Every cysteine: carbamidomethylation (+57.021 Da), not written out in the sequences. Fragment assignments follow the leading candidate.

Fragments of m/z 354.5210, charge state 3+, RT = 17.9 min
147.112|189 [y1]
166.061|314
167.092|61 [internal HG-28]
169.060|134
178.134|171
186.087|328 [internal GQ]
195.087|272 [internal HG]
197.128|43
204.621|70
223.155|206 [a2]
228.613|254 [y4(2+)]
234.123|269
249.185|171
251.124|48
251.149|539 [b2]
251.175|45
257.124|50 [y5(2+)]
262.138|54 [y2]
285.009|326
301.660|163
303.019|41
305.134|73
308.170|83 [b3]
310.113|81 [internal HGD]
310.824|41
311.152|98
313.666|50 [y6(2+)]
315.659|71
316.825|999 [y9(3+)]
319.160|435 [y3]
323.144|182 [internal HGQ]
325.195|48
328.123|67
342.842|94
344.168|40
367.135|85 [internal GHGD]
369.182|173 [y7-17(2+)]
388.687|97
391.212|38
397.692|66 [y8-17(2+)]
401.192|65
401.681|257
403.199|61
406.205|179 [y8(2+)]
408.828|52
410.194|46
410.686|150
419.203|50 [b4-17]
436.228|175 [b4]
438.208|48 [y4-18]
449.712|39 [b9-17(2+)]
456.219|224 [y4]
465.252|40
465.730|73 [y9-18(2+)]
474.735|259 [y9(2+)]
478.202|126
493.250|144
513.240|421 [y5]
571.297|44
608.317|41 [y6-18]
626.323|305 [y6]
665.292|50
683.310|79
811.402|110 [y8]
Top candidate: LHGQLGHGDK
Estimated probability: 99%
Modifications: none; Elemental formula: C45H72N16O14; Protein's organism: Homo sapiens; Precursor neutral mass: 1060.541 Da; Order not shown by the fragments: none

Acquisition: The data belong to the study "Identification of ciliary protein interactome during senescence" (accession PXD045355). Taxonomy: Homo sapiens. Proteolysis was carried out with trypsin. The mass spectrometer used for acquisition was Q Exactive.